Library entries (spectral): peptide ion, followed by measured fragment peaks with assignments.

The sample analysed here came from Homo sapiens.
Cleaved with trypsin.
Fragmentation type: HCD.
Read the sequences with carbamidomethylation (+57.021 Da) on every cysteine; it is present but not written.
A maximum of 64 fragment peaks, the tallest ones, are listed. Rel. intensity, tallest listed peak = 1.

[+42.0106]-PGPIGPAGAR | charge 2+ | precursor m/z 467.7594
<pre>
528.288  1.00 "y6"
411.234  0.60
197.092  0.58 "b2"
738.424  0.57 "y8"
153.102  0.41
471.266  0.40 "y5"
641.372  0.39 "y7"
169.097  0.38 "a2"
181.097  0.27
379.233  0.22 "a4"
464.249  0.18 "b5"
175.119  0.18 "y1"
173.128  0.18
407.228  0.17 "b4"
821.461  0.17
795.445  0.13 "y9"
351.202  0.11
136.075  0.10
294.180  0.10
112.076  0.09 "a1"
140.070  0.08 "b1"
158.092  0.07 "y1-NH3"
294.144  0.07 "b3"
141.102  0.06
733.391  0.06
199.180  0.06
266.185  0.06
511.261  0.05 "y6-NH3"
369.715  0.05 "y8²⁺"
689.373  0.05
286.150  0.05 "y3-NH3"
101.071  0.04 "int AG-CO"
716.366  0.04
458.752  0.04 "precursor-H2O²⁺"
632.338  0.04 "b7"
112.112  0.03
760.393  0.03 "b9"
226.117  0.03 "int GPA"
179.048  0.03
201.123  0.03
605.336  0.03
649.309  0.03
133.043  0.03
229.129  0.03 "y2-NH3"
112.087  0.03 "immonium R-NH3"
530.273  0.03
357.224  0.03
227.175  0.03
183.149  0.03
604.334  0.03
303.177  0.03 "y3"
454.239  0.03 "y5-NH3"
732.395  0.03
715.374  0.02
721.401  0.02 "y8-NH3"
116.071  0.02
115.086  0.02
316.674  0.02
129.102  0.02
155.081  0.02 "int GP"
147.113  0.02
266.150  0.02 "a3"
402.228  0.02
129.066  0.02 "int AG"
</pre>
Match probability: 99%

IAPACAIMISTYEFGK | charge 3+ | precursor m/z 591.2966
<pre>
831.388  1.00 "y7"
513.250  0.71 "b5"
351.203  0.67 "y3"
400.165  0.65 "int APAC"
584.286  0.49 "b6"
944.473  0.45 "y8"
104.053  0.42 "immonium M"
644.289  0.41 "int PACAIM"
157.134  0.40 "a2"
329.128  0.39 "int PAC"
744.356  0.38 "y6"
136.076  0.37 "immonium Y"
697.371  0.37 "b7"
643.309  0.36 "y5"
480.246  0.32 "y4"
204.135  0.32 "y2"
1075.513  0.31 "y9"
185.129  0.30 "b2"
217.137  0.29 "int IM-CO"
120.081  0.26 "immonium F"
129.103  0.25 "y1-H2O"
423.235  0.24
309.156  0.20
485.256  0.19 "a5"
147.113  0.18 "y1"
201.124  0.18 "int IS"
141.102  0.16 "int AP-CO"
221.839  0.15
345.160  0.15 "int CAI"
481.193  0.14 "int STYE"
169.097  0.13 "int AP"
828.411  0.13 "b8"
556.293  0.13 "a6"
293.114  0.13 "int YE"
130.087  0.12 "y1-NH3"
757.376  0.12
186.124  0.12 "y2-H2O"
334.140  0.11 "int EFG"
462.235  0.11 "y4-H2O"
795.367  0.11
907.443  0.11
232.075  0.11 "int AC"
159.092  0.10
471.203  0.10
245.131  0.10 "int IM"
715.328  0.10
243.132  0.10
173.129  0.09 "int IS-CO"
778.339  0.09
265.119  0.09 "int TY"
237.123  0.08 "int TY-CO"
416.196  0.08 "y7²⁺"
301.133  0.07
303.113  0.07 "int ACA"
734.421  0.07
394.161  0.07 "int TYE"
813.379  0.07 "y7-H2O"
238.119  0.07
422.240  0.07
249.160  0.07
568.291  0.07
175.119  0.06
110.072  0.06
143.118  0.06
</pre>
Match probability: 99%

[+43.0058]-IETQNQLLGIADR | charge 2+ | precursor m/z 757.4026
<pre>
531.289  1.00 "y5"
999.558  0.93 "y9"
175.119  0.83 "y1"
129.102  0.78 "a1"
288.203  0.66
644.372  0.61 "y6"
361.183  0.50 "y3"
136.076  0.48
157.097  0.43 "b1"
147.113  0.41
286.140  0.40 "b2"
885.516  0.37 "y8"
1228.667  0.32 "y11"
228.134  0.28
230.114  0.27 "int TQ"
1127.620  0.22 "y10"
243.134  0.21
246.181  0.20
243.109  0.19 "int QN"
1266.527  0.18
628.377  0.18
233.128  0.18
120.081  0.18
739.344  0.18 "b6-H2O"
1357.709  0.18 "y12"
200.139  0.18
813.458  0.16
341.146  0.16
740.430  0.16 "y7-NH3"
713.358  0.15
321.094  0.15
130.086  0.15
344.157  0.15 "y3-NH3"
263.139  0.14
369.177  0.13 "b3-H2O"
983.571  0.13
868.495  0.13 "y8-NH3"
326.171  0.13
159.092  0.13
982.542  0.12 "y9-NH3"
354.141  0.12
195.076  0.12
185.092  0.11
290.147  0.11 "y2"
173.056  0.11
158.092  0.11 "y1-NH3"
226.082  0.11
213.087  0.11
356.194  0.10 "int NQL"
474.269  0.10 "y4"
658.409  0.10
327.202  0.10
323.136  0.10
513.269  0.10
242.150  0.10 "int QL"
387.188  0.10 "b3"
1340.694  0.10 "y12-NH3"
587.217  0.09
244.165  0.09
472.217  0.09 "int TQNQ"
890.424  0.09
320.124  0.09
870.437  0.09 "b7"
389.184  0.09
</pre>
Match probability: 99%

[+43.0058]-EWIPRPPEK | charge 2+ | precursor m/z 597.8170
<pre>
723.415  1.00 "y6"
159.092  0.64 "immonium W"
359.135  0.19 "b2"
173.056  0.16 "b1"
470.261  0.14 "y4"
147.113  0.13 "y1"
595.320  0.13
836.499  0.13 "y7"
254.161  0.10 "int PR"
136.076  0.10
272.176  0.09
740.369  0.08
1022.580  0.08 "y8"
338.208  0.06
316.129  0.06
129.102  0.06 "y1-H2O"
260.197  0.06
145.061  0.05 "a1"
362.211  0.05 "y6²⁺"
298.119  0.05
130.086  0.05 "y1-NH3"
577.310  0.04 "int PRPPE"
706.388  0.04 "y6-NH3"
120.081  0.04
323.139  0.04
288.134  0.04
258.145  0.03 "y2-H2O"
626.362  0.03 "y5"
276.155  0.03 "y2"
580.276  0.03
255.149  0.03
219.134  0.03
705.408  0.03 "y6-H2O"
229.118  0.02
187.087  0.02
251.102  0.02
342.167  0.02
310.213  0.02
708.407  0.02
130.066  0.02
373.209  0.02 "y3"
199.181  0.02
452.250  0.02 "y4-H2O"
373.280  0.02
223.108  0.02
342.202  0.02
331.141  0.01 "a2"
423.297  0.01
342.108  0.01
313.129  0.01
226.119  0.01
362.134  0.01
242.078  0.01
568.346  0.01
175.119  0.01
173.129  0.01
324.097  0.01
270.124  0.01
209.104  0.01
1048.526  0.01 "b8"
280.108  0.01
419.254  0.01
244.166  0.01
894.485  0.01
</pre>
Match probability: 99%

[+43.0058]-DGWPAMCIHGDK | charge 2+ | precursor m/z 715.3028
<pre>
159.092  1.00 "immonium W"
1028.465  0.66 "y9"
514.736  0.27 "y9²⁺"
129.102  0.25 "y1-H2O"
120.081  0.22
136.076  0.19
356.135  0.18
147.113  0.16 "y1"
456.220  0.16 "y4"
374.146  0.16 "a3"
175.119  0.15
931.410  0.13 "y8"
860.375  0.12 "y7"
110.072  0.10 "immonium H"
169.097  0.10 "int PA"
216.113  0.10 "int GW-CO"
962.532  0.10
710.312  0.09 "int PAMCIH"
244.108  0.09 "int GW"
101.071  0.09
130.087  0.08 "y1-NH3"
221.598  0.08
729.336  0.07 "y6"
470.263  0.07
132.081  0.07
341.218  0.07
187.087  0.07
481.769  0.07
402.141  0.07 "b3"
141.102  0.06 "int PA-CO"
807.402  0.06
201.123  0.06
319.161  0.06 "y3"
698.414  0.06
882.362  0.06
187.144  0.05
228.134  0.05
198.088  0.05
197.129  0.05
672.430  0.05
312.178  0.05
240.098  0.05
212.103  0.05
173.092  0.05
244.166  0.05
204.134  0.04
201.087  0.04
159.040  0.04 "b1"
270.181  0.04
298.139  0.04
215.139  0.04
129.066  0.04
460.168  0.04 "int PAMC"
368.192  0.04
143.118  0.04
185.165  0.04
130.065  0.04
200.139  0.04
1119.601  0.04
102.055  0.04
314.171  0.04
1319.618  0.04
157.133  0.04
865.471  0.04
</pre>
Match probability: 99%